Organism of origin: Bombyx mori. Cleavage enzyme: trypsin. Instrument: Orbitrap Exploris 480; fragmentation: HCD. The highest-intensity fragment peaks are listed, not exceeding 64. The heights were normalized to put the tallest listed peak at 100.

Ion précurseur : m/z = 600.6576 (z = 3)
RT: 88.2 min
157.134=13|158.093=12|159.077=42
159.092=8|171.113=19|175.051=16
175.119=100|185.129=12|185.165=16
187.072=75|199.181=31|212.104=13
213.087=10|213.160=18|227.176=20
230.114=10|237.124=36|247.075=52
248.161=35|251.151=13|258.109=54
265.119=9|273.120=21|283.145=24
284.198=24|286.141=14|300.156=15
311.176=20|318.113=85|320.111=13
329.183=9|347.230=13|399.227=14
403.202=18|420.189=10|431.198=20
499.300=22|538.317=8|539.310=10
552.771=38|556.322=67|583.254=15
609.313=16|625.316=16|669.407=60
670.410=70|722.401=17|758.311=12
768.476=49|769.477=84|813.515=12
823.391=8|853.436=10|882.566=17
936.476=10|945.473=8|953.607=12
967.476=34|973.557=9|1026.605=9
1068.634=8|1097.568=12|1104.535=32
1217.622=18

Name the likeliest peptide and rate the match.
ADAVLIIHNEVYDVTK
Probability: 0.99

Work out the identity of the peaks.
159.077 a2, 187.072 b2, 230.114 a3, 248.161 y2, 258.109 b3, 284.198 internal AVL, 286.141 internal DAV, 347.230 y3, 399.227 internal DAVL, 552.771 y9++, 609.313 y10++, 625.316 y5, 722.401 y12++, 853.436 y7, 967.476 y8, 1104.535 y9, 1217.622 y10

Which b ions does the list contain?
b2 and b3.

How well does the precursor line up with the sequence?
A theoretical m/z of 600.6561 puts the error at +2.5 ppm.